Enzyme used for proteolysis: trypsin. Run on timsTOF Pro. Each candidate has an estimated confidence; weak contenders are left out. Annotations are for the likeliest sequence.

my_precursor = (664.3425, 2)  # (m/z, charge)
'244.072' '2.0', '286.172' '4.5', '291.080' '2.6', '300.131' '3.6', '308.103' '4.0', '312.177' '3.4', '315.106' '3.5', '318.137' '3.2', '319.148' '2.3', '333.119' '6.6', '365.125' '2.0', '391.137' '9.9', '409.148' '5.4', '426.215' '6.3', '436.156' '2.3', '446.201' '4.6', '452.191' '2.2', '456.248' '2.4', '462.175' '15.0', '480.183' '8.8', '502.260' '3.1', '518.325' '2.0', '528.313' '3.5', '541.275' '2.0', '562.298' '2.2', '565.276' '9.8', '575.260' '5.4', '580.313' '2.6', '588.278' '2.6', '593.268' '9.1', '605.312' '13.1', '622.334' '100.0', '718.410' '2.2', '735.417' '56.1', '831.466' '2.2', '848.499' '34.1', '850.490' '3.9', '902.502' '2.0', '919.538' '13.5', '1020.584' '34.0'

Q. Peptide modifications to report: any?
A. Yes. To report: carbamidomethylation on C2.

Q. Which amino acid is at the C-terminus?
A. The residue is arginine (R).

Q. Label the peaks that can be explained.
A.
312.177 y2+
426.215 y3+
622.334 y5+
735.417 y6+
848.499 y7+
919.538 y8+
1020.584 y9+
308.103 b2+
409.148 b3+
480.183 b4+
593.268 b5+
605.312 y5-NH3+
831.466 y7-NH3+
902.502 y8-NH3+
391.137 b3-H2O+
462.175 b4-H2O+
575.260 b5-H2O+
452.191 a4+
565.276 a5+
286.172 int TAL
315.106 int C[+57.0215]TA-H2O
333.119 int C[+57.0215]TA
446.201 int C[+57.0215]TAL

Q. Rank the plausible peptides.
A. {"FC[+57.0215]TALLPVNHR": "99%"}

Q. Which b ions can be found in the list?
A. b2, b3, b4 and b5.

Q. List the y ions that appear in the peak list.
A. y2, y3, y5, y6, y7, y8 and y9.

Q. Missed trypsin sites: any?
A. Count: 0.